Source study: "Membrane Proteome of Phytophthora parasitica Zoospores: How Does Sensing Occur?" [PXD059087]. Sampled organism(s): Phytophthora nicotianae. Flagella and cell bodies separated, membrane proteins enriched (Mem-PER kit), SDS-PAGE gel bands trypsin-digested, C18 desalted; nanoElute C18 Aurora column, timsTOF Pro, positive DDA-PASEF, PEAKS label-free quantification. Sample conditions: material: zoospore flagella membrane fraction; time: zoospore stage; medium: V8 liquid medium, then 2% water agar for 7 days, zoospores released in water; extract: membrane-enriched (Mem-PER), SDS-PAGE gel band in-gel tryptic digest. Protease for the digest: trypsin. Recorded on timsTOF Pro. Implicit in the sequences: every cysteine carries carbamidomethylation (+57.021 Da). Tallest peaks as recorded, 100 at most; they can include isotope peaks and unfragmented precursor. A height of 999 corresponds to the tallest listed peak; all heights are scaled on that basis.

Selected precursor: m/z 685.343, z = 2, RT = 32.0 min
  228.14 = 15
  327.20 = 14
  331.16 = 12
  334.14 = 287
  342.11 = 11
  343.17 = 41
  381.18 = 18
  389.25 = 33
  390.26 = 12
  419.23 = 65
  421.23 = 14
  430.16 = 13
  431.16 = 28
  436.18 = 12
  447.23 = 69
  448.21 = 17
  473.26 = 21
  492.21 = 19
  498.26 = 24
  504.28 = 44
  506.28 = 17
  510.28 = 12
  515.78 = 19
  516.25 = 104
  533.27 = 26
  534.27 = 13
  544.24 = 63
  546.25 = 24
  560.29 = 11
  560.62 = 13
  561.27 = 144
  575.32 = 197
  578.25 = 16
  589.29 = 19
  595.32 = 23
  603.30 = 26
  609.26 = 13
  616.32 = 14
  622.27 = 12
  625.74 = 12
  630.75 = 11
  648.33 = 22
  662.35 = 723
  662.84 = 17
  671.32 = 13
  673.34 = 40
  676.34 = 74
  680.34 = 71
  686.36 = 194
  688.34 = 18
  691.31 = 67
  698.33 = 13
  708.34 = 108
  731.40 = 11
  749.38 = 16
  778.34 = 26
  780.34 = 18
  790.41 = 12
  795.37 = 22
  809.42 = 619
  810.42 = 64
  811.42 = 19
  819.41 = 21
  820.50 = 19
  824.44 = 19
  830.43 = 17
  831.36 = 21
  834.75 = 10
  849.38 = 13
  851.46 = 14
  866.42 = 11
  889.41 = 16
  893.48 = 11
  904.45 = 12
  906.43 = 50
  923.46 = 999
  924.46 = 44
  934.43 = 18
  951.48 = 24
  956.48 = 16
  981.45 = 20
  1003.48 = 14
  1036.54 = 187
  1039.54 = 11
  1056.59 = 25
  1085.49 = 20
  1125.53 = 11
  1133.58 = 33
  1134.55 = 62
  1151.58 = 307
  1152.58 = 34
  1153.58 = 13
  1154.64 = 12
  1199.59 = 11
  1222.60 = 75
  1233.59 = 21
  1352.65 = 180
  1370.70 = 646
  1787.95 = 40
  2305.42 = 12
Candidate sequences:
#1 FADLNFSADITR (99%)
Calculated monoisotopic mass: 1368.6674 Da; Bonds covered: 9 of 11; Neutral mass: 1368.671 Da; Order not shown by the fragments: I10-R12
Fragment annotation: 228.14 int. LN, 334.14 b3+, 389.25 y3+, 390.26 y3+ isotope, 419.23 a4+, 447.23 b4+, 504.28 y4+, 544.24 b5-NH3+, 561.27 b5+, 575.32 y5+, 603.30 y11-NH3++, 662.35 y6+, 676.34 prec-H2O++, 680.34 a6+, 691.31 b6-NH3+, 708.34 b6+, 778.34 b7-NH3+, 795.37 b7+, 809.42 y7+, 810.42 y7+ isotope, 811.42 y7+ 2nd isotope, 849.38 b8-NH3+, 866.42 b8+, 906.43 y8-NH3+, 923.46 y8+, 924.46 y8+ isotope, 981.45 b9+, 1036.54 y9+, 1133.58 y10-H2O+, 1134.55 y10-NH3+, 1151.58 y10+, 1152.58 y10+ isotope, 1153.58 y10+ 2nd isotope, 1222.60 y11+